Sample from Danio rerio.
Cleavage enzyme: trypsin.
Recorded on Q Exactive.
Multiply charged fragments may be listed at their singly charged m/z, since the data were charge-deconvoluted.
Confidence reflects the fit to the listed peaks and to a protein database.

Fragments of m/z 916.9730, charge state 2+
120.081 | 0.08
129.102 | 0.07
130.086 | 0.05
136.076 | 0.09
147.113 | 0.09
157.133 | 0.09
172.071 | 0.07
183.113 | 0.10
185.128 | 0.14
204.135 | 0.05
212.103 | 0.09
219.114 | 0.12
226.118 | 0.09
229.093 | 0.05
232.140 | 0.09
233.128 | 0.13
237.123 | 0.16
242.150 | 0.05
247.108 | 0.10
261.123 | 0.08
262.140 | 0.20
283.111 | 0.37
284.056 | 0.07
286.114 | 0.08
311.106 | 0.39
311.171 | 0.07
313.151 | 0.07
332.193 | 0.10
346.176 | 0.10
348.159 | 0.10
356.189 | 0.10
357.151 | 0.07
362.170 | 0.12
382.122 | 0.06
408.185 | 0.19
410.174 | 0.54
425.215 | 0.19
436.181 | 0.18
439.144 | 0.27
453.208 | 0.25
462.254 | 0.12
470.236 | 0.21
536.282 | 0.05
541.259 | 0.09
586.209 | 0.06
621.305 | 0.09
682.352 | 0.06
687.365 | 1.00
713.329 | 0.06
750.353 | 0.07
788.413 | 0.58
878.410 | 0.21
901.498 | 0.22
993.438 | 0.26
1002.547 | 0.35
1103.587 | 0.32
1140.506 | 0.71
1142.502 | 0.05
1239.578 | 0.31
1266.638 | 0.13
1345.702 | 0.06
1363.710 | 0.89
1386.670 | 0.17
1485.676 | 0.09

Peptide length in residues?
Length: 17 residues.

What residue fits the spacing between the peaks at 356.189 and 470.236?
Taking the difference yields 114.047, in agreement with asparagine (N), residue mass 114.043.

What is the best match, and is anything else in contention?
LAGNNPYTTITPQSIDK
Reliability: 0.99

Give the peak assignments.
147.11 [y1], 262.14 [y2], 462.25 [y4], 687.37 [y6], 788.41 [y7], 901.50 [y8], 1002.55 [y9], 1103.59 [y10], 1363.71 [y12], 682.35 [y12(2+)], 185.13 [b2], 242.15 [b3], 356.19 [b4], 470.24 [b5], 129.10 [y1-H2O], 130.09 [y1-NH3], 1345.70 [y12-H2O], 453.21 [b5-NH3], 713.33 [b7-NH3], 157.13 [a2], 172.07 [internal-GN], 212.10 [internal-NP], 226.12 [internal-PQ], 229.09 [internal-NN], 233.13 [internal-PY-CO], 261.12 [internal-PY], 286.11 [internal-GNN], 313.15 [internal-PQS], 357.15 [internal-AGNN], 362.17 [internal-PYT], 541.26 [internal-PQSID], 136.08 [imm. Y]

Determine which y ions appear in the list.
y1, y2, y4, y6, y7, y8, y9, y10 and y12.

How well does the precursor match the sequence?
Using the theoretical m/z of 916.9731, one obtains an error of -0.1 ppm.

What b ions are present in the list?
b2, b3, b4 and b5.

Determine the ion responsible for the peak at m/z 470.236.
m/z 470.236 is identified as b5, representing the first 5 residues (LAGNN), charge 1+.